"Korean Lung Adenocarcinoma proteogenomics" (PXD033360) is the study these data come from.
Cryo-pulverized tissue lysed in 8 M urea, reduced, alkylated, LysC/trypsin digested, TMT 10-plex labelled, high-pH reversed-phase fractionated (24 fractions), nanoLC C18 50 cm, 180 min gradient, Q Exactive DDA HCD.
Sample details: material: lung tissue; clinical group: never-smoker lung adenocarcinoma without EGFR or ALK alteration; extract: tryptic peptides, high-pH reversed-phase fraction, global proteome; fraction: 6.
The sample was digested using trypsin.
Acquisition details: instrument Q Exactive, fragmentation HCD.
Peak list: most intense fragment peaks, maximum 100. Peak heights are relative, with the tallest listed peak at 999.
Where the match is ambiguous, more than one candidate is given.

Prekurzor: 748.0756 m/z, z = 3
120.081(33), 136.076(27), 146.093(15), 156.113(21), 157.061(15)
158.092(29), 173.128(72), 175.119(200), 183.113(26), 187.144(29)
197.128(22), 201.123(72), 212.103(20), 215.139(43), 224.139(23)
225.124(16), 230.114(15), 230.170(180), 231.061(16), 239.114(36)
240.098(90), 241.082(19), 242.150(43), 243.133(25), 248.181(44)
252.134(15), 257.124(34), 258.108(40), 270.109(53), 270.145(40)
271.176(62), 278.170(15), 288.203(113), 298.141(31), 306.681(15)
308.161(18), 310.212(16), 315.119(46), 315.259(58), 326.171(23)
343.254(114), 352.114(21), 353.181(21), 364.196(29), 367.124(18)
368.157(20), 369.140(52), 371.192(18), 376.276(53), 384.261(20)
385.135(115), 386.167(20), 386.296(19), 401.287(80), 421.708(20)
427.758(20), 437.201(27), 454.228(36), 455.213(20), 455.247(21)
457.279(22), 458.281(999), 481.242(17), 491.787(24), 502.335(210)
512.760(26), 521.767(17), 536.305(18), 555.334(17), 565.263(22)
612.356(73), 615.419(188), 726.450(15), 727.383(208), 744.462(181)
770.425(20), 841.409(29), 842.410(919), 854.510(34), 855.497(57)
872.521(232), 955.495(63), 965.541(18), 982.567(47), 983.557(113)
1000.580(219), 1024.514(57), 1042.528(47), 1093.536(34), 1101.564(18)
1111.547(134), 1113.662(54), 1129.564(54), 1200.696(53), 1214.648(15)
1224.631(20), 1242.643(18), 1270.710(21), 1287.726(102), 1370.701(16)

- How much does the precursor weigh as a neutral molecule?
  The calculation (m/z − 1.00728) × 3 returns 2241.205 Da.

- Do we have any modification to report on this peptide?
  Yes. Modification entry: a TMT 6/10/11-plex tag on the N-terminus.

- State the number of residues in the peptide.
  It contains 18 residues.

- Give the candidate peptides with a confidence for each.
  (tmt)-LDPGDDISSLQQEITILR
Probability: 99%

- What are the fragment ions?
  158.092: y1-NH3+
173.128: int. IS-CO
175.119: y1+
183.113: int. IS-H2O
187.144: int. IT-CO
197.128: int. IT-H2O
201.123: int. IS
215.139: int. IT
225.124: int. EI-H2O
230.114: int. QE-CO
230.170: intact tag
231.061: int. DD
240.098: int. QE-H2O
242.150: int. LQ
243.133: int. EI
257.124: int. QQ
258.108: int. QE
270.109: int. DPG
271.176: y2-NH3+
288.203: y2+
315.259: a1+
343.254: b1+
353.181: int. QEI-H2O
368.157: int. QQE-H2O
371.192: int. QEI
384.261: y3-NH3+
385.135: int. DPGD
386.167: int. QQE
401.287: y3+
427.758: y7-H2O++
458.281: b2+
491.787: y8-H2O++
502.335: y4+
555.334: b3+
612.356: b4+
615.419: y5+
726.450: y6-H2O+
727.383: b5+
744.462: y6+
842.410: b6+
854.510: y7-H2O+
855.497: y7-NH3+
872.521: y7+
955.495: b7+
982.567: y8-H2O+
983.557: y8-NH3+
1000.580: y8+
1024.514: b8-H2O+
1042.528: b8+
1101.564: a9+
1111.547: b9-H2O+
1113.662: y9+
1129.564: b9+
1200.696: y10+
1214.648: a10+
1224.631: b10-H2O+
1242.643: b10+
1270.710: y11-NH3+
1287.726: y11+
1370.701: b11+

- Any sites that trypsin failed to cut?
  No missed cleavages.

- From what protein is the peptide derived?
  Mitogen-activated protein kinase kinase kinase kinase 2 (MAP4K2, Q12851), residues 49 to 66.

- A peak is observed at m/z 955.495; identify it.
  Identity of m/z 955.495: b7+ - the first 7 residues (LDPGDDI), charge 1+.